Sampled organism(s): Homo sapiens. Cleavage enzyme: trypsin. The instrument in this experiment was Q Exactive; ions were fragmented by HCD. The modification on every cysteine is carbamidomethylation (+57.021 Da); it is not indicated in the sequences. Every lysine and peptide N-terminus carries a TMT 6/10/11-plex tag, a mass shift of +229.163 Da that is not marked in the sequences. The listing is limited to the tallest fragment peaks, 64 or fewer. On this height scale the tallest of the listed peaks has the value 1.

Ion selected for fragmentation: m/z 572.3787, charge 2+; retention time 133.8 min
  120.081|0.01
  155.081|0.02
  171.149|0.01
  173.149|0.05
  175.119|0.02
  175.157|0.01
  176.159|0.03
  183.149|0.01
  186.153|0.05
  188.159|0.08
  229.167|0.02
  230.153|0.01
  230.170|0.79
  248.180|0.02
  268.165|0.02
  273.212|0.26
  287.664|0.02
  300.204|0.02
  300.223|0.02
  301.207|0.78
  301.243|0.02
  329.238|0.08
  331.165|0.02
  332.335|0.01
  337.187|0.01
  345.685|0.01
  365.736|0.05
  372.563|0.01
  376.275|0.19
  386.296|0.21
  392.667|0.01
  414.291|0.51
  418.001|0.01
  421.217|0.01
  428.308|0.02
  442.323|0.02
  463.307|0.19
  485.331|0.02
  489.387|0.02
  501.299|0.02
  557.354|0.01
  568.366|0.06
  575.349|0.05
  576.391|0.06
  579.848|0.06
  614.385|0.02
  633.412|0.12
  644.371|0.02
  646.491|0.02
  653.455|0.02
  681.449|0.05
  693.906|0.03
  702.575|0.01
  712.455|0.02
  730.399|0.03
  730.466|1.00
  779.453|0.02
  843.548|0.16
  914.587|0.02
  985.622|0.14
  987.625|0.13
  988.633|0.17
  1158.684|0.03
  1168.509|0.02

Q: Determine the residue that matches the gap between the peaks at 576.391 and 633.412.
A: Gap: 57.021 | Match: glycine (G) | Residue mass: 57.021

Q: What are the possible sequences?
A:
* ALPGLSK | almost certain, 99%

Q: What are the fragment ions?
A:
155.081 → internal PG
230.170 → whole tag
268.165 → internal LPG
273.212 → a1
301.207 → b1
365.736 → y5(2+)
376.275 → y1
386.296 → a2
414.291 → b2
463.307 → y2
568.366 → b4
576.391 → y3
633.412 → y4
653.455 → a5
681.449 → b5
712.455 → y5-H2O
730.466 → y5
843.548 → y6

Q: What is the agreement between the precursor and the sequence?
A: The m/z should be 572.3787 in theory, so the error is 0.0 ppm.

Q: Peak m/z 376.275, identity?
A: m/z 376.275 is identified as y1, representing the last residue (K), charge 1+.

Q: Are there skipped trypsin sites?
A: No site was missed.